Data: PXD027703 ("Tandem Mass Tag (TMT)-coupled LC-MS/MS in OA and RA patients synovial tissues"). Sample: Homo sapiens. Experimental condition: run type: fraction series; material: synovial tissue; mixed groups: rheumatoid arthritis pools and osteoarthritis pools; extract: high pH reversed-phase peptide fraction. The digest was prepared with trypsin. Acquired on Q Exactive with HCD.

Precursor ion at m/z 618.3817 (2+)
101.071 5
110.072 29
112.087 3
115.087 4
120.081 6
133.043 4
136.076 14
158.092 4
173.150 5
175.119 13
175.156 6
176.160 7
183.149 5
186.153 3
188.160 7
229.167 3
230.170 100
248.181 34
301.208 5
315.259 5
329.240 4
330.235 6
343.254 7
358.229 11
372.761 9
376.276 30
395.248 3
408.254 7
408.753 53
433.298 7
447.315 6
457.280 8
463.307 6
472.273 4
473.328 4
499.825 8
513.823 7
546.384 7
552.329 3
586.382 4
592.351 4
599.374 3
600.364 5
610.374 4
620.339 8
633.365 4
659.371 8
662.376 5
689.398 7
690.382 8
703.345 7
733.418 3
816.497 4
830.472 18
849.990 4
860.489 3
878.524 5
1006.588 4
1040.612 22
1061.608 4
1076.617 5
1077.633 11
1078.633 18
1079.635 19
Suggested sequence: (+229.16)-QNFALGK(+229.16)
Certainty: 0.90
Modifications: a TMT 6/10/11-plex tag on the N-terminus and a TMT 6/10/11-plex tag on K7 | Formula: C51[13C]8H96N12[15N]2O14 | Monoisotopic mass: 1234.7440 Da | Error: +4.0 ppm | Matched intensity: 30% | Backbone bonds with an ion: 5 of 6 | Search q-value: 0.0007 | Protein match: DCC-interacting protein 13-beta (APPL2, Q8NEU8)
Assignments:
whole tag	230.170
y1	376.276
b1	358.229
b4	690.382
y3	546.384
y2	433.298
a1	330.235
imm F	120.081
y6	878.524
imm Q	101.071
b2	472.273
b6	860.489